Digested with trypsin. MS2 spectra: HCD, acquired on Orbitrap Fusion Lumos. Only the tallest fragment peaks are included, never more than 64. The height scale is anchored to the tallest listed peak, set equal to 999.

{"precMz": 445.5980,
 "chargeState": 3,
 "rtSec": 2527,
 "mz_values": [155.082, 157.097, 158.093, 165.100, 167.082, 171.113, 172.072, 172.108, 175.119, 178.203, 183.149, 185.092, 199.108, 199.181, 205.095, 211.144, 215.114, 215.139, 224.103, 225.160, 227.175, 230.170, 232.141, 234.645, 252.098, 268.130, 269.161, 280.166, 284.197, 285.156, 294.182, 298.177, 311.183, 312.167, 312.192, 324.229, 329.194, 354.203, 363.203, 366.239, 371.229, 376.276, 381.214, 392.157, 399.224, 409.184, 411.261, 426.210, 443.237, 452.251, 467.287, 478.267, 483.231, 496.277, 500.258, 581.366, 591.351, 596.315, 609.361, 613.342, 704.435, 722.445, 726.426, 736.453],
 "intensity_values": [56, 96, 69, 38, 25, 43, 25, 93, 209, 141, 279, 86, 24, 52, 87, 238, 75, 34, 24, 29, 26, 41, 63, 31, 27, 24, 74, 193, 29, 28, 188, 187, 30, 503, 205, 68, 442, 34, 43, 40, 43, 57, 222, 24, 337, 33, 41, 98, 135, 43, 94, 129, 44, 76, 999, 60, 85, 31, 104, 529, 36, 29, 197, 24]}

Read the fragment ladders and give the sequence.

The uncharged mass of the precursor at m/z 445.5980 (3+) is 1333.772 Da.

Beginning at water plus a proton (19.018), read the y ions from the C-terminus:
y1 175.119: +156.101 = R
y2 232.141: +57.022 = G
y3 329.194: +97.053 = P
y4 443.237: +114.043 = N
y5 500.258: +57.021 = G
y6 613.342: +113.084 = L/I
y7 726.426: +113.084 = L/I
Gap from the last y ion to MH+: 608.35 = a gap, not read here

b ions in order from the N-terminus, measured from a proton (1.007):
b2 185.092: +184.085 = maybe P + S; order not shown
b3 298.177: +113.085 = L/I
b4 399.224: +101.047 = T
b5 496.277: +97.053 = P
b6 609.361: +113.084 = L/I
b7 722.445: +113.084 = L/I

Sequence with mass gaps: {184.085}LTPLLLGNPGR. L stands for leucine or isoleucine, which have the same mass.

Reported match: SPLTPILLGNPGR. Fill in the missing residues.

Gap 184.085 -> SP (184.085)
The whole peptide comes to 1333.772 Da, against 1333.772 measured.

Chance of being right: 0.99
Marked peaks: {"y5+": 500.258, "y6+": 613.342, "y3-NH3+": 312.167, "y3+": 329.194, "b4+": 399.224, "internal PL-CO": 183.149, "internal PL": 211.144, "b4-H2O+": 381.214, "y1+": 175.119, "internal PLT": 312.192, "y7+": 726.426, "b3-H2O+": 280.166, "internal PLT-H2O": 294.182, "b3+": 298.177, "y4+": 443.237, "b5-H2O+": 478.267, "b6+": 609.361, "y4-NH3+": 426.210, "a2+": 157.097, "b2+": 185.092, "b6-H2O+": 591.351, "b5+": 496.277, "y2-NH3+": 215.114, "y1-NH3+": 158.093, "internal PIL": 324.229, "y2+": 232.141, "a6+": 581.366, "internal PG": 155.082, "internal IL-CO": 199.181, "y5-NH3+": 483.231, "a4+": 371.229, "internal LG": 171.113, "y3++": 165.100, "b7-H2O+": 704.435, "internal LT": 215.139, "y6-NH3+": 596.315, "y3-H2O+": 311.183, "internal LLG": 284.197, "b7+": 722.445, "internal LGN": 285.156, "internal IL": 227.175, "b2-H2O+": 167.082, "internal GN": 172.072, "internal TP": 199.108}